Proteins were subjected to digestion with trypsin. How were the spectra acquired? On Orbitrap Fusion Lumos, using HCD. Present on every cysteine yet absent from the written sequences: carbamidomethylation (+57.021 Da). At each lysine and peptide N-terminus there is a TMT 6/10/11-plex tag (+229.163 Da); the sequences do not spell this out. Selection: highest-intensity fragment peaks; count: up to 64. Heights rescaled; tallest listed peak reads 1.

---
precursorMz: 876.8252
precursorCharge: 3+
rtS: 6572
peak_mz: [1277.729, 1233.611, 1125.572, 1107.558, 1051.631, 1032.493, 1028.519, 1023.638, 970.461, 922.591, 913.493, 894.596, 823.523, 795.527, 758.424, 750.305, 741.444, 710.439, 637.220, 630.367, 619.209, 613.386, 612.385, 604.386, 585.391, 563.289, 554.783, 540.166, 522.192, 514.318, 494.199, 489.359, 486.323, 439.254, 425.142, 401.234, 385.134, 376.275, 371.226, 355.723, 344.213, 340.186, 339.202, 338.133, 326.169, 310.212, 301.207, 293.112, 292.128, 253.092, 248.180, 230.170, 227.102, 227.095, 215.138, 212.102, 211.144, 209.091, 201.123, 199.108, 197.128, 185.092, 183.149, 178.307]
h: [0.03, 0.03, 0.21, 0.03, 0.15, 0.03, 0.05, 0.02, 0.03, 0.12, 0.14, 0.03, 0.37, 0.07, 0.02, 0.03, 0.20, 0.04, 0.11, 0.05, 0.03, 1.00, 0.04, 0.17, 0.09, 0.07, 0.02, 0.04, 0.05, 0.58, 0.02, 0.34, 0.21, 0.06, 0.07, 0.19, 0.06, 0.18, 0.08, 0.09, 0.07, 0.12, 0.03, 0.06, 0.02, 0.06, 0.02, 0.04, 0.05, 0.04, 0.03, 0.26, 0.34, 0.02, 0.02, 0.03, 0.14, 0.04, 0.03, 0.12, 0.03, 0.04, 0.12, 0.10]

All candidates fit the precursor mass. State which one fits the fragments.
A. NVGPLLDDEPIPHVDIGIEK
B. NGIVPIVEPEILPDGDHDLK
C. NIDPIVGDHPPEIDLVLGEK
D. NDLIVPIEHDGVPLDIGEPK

Answer: B, NGIVPIVEPEILPDGDHDLK. Compare the matched b and y ions: 4 for A, 18 for B, 2 for C and 2 for D.

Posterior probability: 99%
Peak annotations: 183.15 -> int(PI-CO); 197.13 -> int(VP); 199.11 -> int(EP-CO); 209.09 -> int(EP-H2O); 211.14 -> int(PI); 227.10 -> int(EP); 230.17 -> intact tag; 253.09 -> int(DH); 310.21 -> int(IVP); 326.17 -> int(VEP); 340.19 -> int(PEI); 344.21 -> b(1); 371.23 -> y(4)++; 376.28 -> y(1); 385.13 -> int(PDGD); 401.23 -> b(2); 425.14 -> int(DGDH); 439.25 -> int(PIVE); 486.32 -> a(3); 489.36 -> y(2); 514.32 -> b(3); 522.19 -> int(PDGDH); 563.29 -> y(8)++; 585.39 -> a(4); 604.39 -> y(3); 613.39 -> b(4); 637.22 -> int(PDGDHD); 710.44 -> b(5); 741.44 -> y(4); 795.53 -> a(6); 823.52 -> b(6); 894.60 -> a(7); 913.49 -> y(6); 922.59 -> b(7); 1023.64 -> a(8); 1028.52 -> y(7); 1051.63 -> b(8); 1107.56 -> y(8)-H2O; 1125.57 -> y(8); 1277.73 -> b(10)